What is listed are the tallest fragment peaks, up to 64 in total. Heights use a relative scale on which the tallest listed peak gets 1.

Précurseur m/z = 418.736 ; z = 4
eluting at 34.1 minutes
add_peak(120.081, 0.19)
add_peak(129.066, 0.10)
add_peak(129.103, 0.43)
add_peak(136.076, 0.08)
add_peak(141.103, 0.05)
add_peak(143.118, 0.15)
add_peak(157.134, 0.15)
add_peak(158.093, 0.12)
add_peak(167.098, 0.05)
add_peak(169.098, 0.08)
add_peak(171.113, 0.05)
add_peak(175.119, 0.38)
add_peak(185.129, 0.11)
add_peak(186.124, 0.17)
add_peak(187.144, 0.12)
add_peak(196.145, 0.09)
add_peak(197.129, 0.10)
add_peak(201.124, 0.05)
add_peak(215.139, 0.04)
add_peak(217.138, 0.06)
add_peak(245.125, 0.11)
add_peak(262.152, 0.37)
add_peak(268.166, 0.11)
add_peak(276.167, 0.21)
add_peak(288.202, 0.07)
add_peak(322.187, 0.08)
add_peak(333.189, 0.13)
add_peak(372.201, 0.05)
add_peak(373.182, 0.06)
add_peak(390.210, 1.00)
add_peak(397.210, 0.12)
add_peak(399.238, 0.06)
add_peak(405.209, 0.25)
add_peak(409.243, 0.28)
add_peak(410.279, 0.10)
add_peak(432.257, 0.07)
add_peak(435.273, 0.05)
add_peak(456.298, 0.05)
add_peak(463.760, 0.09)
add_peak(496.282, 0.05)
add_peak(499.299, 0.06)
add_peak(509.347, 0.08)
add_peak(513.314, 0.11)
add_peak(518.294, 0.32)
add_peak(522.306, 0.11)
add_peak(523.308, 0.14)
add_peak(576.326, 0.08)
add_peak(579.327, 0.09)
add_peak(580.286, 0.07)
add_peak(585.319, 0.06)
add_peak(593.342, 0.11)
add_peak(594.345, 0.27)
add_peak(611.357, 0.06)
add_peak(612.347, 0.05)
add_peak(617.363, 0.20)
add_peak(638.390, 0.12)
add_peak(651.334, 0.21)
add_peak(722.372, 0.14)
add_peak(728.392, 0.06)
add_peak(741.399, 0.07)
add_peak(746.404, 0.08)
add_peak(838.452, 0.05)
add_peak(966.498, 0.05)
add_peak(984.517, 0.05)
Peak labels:
120.081 imm(F)
158.093 y1-NH3
167.098 y3^2
169.098 b2-NH3
175.119 y1
186.124 b2
245.125 y2-NH3
262.152 y2
333.189 y3
372.201 y4-H2O
373.182 y4-NH3
390.210 y4
399.238 b7^2
463.760 b8^2
585.319 b11^2
Potential peptides: {"GKTLFLHEVSGIGASR": 0.99}
Monoisotopic mass: 1670.9104 Da
Intensity explained: 34%
Bonds covered: 8 of 15
Observed mass: 1670.915 Da
Order taken from the database: G1-K2, T3-H7, V9-G11

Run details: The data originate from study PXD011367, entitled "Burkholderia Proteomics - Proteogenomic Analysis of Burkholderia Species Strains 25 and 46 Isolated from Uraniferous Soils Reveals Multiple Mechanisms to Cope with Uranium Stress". The sample was obtained from Burkholderia sp. H5.7(2011). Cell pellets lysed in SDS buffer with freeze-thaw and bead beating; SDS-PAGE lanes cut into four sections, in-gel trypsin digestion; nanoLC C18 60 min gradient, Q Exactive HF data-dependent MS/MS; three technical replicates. Sample details: strain: SRS-46; genome: SAMN08567954; material: cells; treatment: untreated (no uranium); dose: 0 µM uranium; time: 1 day; medium: 4 M medium with 0.04% yeast extract. Proteolysis was carried out with trypsin.